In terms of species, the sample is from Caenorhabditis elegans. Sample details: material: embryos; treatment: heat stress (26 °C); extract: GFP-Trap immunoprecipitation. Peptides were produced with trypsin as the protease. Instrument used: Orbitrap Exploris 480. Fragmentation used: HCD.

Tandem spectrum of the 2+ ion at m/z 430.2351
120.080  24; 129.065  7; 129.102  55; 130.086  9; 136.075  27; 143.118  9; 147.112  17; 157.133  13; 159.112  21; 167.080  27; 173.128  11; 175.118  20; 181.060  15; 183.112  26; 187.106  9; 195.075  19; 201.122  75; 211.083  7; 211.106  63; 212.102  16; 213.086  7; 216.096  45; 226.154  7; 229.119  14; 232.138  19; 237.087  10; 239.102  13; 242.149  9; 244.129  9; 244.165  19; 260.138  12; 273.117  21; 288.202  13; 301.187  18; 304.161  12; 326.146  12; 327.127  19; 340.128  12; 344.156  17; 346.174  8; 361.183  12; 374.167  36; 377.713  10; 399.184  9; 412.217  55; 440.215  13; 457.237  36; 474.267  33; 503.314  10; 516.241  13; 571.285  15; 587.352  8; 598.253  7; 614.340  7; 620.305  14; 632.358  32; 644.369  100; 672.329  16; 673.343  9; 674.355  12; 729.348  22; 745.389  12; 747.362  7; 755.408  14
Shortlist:
* SQGIIEGR, 99%
Precursor error: -0.3 ppm; Share of listed intensity explained: 26%; Protein's organism: Caenorhabditis elegans; Neutral mass: 858.456 Da; Order not fixed by the main ion series: S1-Q2
Annotation: 644.369 -> y6; 216.096 -> b2; 457.237 -> y4-NH3; 474.267 -> y4; 273.117 -> b3; 175.118 -> y1; 232.138 -> y2; 344.156 -> y3-NH3; 755.408 -> y7-NH3; 361.183 -> y3; 377.713 -> y7-H2O++; 587.352 -> y5